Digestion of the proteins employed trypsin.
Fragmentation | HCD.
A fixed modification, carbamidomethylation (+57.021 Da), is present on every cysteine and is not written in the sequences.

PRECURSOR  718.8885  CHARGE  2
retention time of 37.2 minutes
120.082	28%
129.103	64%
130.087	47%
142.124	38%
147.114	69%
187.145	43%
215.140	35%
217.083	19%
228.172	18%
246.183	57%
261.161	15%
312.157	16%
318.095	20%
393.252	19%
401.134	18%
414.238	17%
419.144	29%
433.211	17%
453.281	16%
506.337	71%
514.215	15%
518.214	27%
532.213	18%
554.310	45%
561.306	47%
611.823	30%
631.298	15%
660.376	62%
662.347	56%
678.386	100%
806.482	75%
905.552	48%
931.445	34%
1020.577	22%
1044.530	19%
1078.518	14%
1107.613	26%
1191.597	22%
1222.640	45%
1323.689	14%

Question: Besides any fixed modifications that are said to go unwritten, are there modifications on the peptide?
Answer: No, none to report.

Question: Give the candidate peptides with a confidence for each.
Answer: ITDSDVKGDLFVK
Est. probability: 99%
Other possibilities: none

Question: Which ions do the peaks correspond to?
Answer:
| m/z | ion |
|---|---|
| 120.082 | immonium F |
| 129.103 | y1-H2O |
| 130.087 | y1-NH3 |
| 147.114 | y1 |
| 187.145 | a2 |
| 215.140 | b2 |
| 217.083 | int TD |
| 228.172 | y2-H2O |
| 246.183 | y2 |
| 261.161 | int LF |
| 312.157 | b3-H2O |
| 318.095 | int DSD |
| 393.252 | y3 |
| 414.238 | int KGDL |
| 419.144 | int TDSD |
| 433.211 | int GDLF |
| 453.281 | y8++ |
| 506.337 | y4 |
| 514.215 | b5-H2O |
| 554.310 | y10++ |
| 611.823 | y11++ |
| 631.298 | b6 |
| 660.376 | y6-H2O |
| 662.347 | y12++ |
| 678.386 | y6 |
| 806.482 | y7 |
| 905.552 | y8 |
| 931.445 | b9 |
| 1020.577 | y9 |
| 1044.530 | b10 |
| 1107.613 | y10 |
| 1191.597 | b11 |
| 1222.640 | y11 |
| 1323.689 | y12 |

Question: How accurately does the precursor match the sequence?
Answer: That is an error of +4.6 ppm, since the calculated m/z is 718.8852.

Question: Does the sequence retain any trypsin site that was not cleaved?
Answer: 1 (after K7).

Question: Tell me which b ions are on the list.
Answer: b2, b6, b9, b10 and b11.